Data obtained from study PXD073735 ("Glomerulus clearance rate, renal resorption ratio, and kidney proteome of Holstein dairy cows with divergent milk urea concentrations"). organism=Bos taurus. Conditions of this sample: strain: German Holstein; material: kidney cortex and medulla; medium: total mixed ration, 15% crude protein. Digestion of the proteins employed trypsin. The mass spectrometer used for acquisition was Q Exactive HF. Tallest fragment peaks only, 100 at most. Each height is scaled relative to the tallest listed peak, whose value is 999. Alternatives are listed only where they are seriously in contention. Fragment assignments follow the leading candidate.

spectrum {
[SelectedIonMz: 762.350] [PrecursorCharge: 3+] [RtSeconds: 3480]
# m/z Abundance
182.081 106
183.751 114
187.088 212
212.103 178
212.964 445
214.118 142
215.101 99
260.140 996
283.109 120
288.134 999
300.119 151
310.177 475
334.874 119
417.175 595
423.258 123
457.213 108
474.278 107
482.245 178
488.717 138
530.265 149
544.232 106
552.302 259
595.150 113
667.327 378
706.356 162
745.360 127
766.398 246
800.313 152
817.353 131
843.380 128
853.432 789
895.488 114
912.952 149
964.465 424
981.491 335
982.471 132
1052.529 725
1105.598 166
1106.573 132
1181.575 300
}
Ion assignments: 310.18: y2, 423.26: y3, 552.30: y4, 667.33: y5, 766.40: y6, 853.43: y7, 981.49: y8, 1052.53: y9, 1181.58: y10, 288.13: b2, 417.18: b3, 530.27: b4, 964.47: y8-17, 482.25: y8-18^2, 260.14: a2, 215.10: internal VD
Leading candidate: TWELANNM[Oxidation]QEAQSVDEIYK (0.99)
Modifications: oxidation on M8 | Molecular formula: C98H149N25O36S | Monoisotopic mass: 2284.0318 Da | Source protein: COP9 signalosome complex subunit 5 (COPS5, A0AAA9T0R6) | Residues: 12-30 | Stretches of unproven order: T1-W2, A5-Q9, Y18-K19